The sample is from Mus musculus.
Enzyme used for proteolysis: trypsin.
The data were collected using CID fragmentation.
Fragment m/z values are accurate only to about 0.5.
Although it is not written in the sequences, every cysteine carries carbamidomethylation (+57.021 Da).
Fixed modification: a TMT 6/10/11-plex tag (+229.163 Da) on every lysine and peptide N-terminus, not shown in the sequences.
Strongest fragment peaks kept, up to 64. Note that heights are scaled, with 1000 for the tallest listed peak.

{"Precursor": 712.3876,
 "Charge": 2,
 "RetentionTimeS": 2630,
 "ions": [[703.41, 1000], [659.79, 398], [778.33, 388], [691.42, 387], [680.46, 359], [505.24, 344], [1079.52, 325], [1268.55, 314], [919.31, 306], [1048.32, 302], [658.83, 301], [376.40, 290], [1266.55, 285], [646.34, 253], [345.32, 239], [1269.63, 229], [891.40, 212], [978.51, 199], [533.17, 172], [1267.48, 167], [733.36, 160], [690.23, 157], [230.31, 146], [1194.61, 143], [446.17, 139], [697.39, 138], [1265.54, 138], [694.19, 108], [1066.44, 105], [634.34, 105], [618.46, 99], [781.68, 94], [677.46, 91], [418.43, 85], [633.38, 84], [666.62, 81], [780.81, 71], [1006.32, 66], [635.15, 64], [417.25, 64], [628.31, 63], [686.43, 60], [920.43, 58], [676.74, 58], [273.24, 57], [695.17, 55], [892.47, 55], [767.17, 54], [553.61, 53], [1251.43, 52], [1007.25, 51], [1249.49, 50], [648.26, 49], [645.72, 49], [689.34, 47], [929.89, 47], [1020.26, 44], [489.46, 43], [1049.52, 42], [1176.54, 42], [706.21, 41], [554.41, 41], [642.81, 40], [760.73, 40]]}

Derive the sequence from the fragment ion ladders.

With a charge of 2+, the precursor at m/z 712.3876 amounts to 1422.761 Da as a neutral molecule.

y series, read from the C-terminus, beginning at water plus a proton (19.018):
y1 376.40: +357.38 = K(+229.16)
y3 634.34: +257.94 = possibly E + E
y4 691.42: +57.08 = G
y5 778.33: +86.91 = S
y6 891.40: +113.07 = L/I
y7 978.51: +87.11 = S
y8 1079.52: +101.01 = T
Step from the last y ion to MH+: 344.25 = D with the terminal +229.16

From a start of one proton (1.007), the b ions read from the N-terminal end:
b1 345.32: +344.31 = D with the terminal +229.16
b2 446.17: +100.85 = T
b3 533.17: +87.00 = S
b4 646.34: +113.17 = L/I
b5 733.36: +87.02 = S
b 919.31: +185.95 = perhaps W, or A + D, or E + G, or S + V (order unknown)
b 1048.32: +129.01 = E
Subtracting water and the last b ion from MH+: 357.44 = K(+229.16)

Joining the ladders at b 919.31 and y 634.34: 128.87 = E

The matched peptide reads DTSLSGEEK and has a calculated mass of 1422.761 Da. Caveat: nothing in these steps tells L from I.

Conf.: confident, 99%
Ions assigned: prec-H2O^2 (703.41); y5 (778.33); y4 (691.42); y2 or a3 (505.24); y8 (1079.52); b7 (919.31); b8 (1048.32); y1 (376.40); b4 (646.34); b1 (345.32); y6 (891.40); y7 (978.51); b3 (533.17); b5 (733.36); b2 (446.17); y3 (634.34); b4-H2O (628.31); b7 iso1 (920.43); y6 iso1 (892.47)